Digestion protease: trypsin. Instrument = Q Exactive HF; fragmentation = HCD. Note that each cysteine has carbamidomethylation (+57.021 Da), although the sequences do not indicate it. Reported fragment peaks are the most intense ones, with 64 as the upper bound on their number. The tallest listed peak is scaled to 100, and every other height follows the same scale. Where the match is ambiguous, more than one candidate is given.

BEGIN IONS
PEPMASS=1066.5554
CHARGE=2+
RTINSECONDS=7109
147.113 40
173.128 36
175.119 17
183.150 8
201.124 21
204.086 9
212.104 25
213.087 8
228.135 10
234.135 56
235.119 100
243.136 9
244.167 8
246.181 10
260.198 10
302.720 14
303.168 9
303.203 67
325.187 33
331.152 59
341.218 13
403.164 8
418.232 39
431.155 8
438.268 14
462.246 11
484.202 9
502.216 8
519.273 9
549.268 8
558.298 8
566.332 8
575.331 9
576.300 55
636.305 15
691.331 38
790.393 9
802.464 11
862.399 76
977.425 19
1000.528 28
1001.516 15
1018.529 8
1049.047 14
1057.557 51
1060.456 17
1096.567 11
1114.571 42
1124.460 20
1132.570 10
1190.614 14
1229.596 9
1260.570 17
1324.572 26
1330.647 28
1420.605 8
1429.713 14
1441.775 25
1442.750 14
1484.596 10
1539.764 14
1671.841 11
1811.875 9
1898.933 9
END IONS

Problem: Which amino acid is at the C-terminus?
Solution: Lysine, written K.

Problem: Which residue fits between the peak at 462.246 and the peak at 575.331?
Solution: The match is leucine or isoleucine (L/I): gap 113.085, residue mass 113.084.

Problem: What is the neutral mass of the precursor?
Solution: In daltons, 2131.096, from (m/z − 1.00728) × 2.

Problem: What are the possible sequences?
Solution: HPNLLQVTDGGPLVDGTN[Deamidated]GVK, probability 0.99

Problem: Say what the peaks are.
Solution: 147.113 y1 | 173.128 internal VT-28 | 201.124 internal VT | 212.104 internal PN | 228.135 internal NL | 235.119 b2 | 246.181 y2 | 303.203 y3 | 325.187 internal PNL | 331.152 b3-18 | 341.218 internal NLL | 418.232 y4 | 462.246 b4 | 519.273 y5 | 549.268 y12-17^2+ | 558.298 b5-17 | 566.332 internal PNLLQ | 575.331 b5 | 576.300 y6 | 691.331 y7 | 790.393 y8 | 802.464 b7 | 1000.528 y10 | 1001.516 b9-17 | 1018.529 b9 | 1057.557 y11 | 1096.567 y12-18 | 1114.571 y12 | 1132.570 b11 | 1229.596 y13 | 1330.647 y14 | 1429.713 y15 | 1441.775 b14 | 1539.764 b15-17 | 1811.875 b18-18

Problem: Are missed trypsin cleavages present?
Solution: There are none.